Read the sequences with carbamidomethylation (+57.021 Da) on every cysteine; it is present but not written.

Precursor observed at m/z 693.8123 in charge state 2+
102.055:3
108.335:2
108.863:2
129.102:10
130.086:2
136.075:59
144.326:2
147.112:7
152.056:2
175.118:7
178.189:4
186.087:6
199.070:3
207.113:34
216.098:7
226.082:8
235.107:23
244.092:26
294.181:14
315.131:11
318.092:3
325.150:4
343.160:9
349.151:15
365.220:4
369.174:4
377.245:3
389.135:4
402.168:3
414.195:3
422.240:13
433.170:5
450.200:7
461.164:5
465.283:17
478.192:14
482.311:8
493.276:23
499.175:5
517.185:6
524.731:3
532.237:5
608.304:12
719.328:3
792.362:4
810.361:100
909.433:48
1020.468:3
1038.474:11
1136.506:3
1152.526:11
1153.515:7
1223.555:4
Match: YADEVNSDAGAFK (near certain, 99%)
Mods: none; Molecular formula: C60H87N15O23; Monoisotopic mass: 1385.6099 Da; Precursor mass error: +0.1 ppm; Cleavages seen: 8 of 12; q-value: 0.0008; Residues whose order the peaks leave open: D3-S7
Matched peaks: 102.055 = immonium E | 129.102 = y1-H2O | 130.086 = y1-NH3 | 136.075 = immonium Y | 147.112 = y1 | 207.113 = a2 | 235.107 = b2 | 244.092 = int. DAG | 294.181 = y2 | 315.131 = int. DAGA | 325.150 = int. EVN-H2O | 343.160 = int. EVN | 365.220 = y3 | 422.240 = y4 | 461.164 = b4-H2O | 493.276 = y5 | 608.304 = y6 | 792.362 = y8-NH3 | 1020.468 = y10-NH3 | 1152.526 = y11 | 1223.555 = y12

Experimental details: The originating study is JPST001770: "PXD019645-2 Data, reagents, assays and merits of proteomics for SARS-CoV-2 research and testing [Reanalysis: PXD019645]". The protease used was trypsin. Recorded on Orbitrap Fusion Lumos.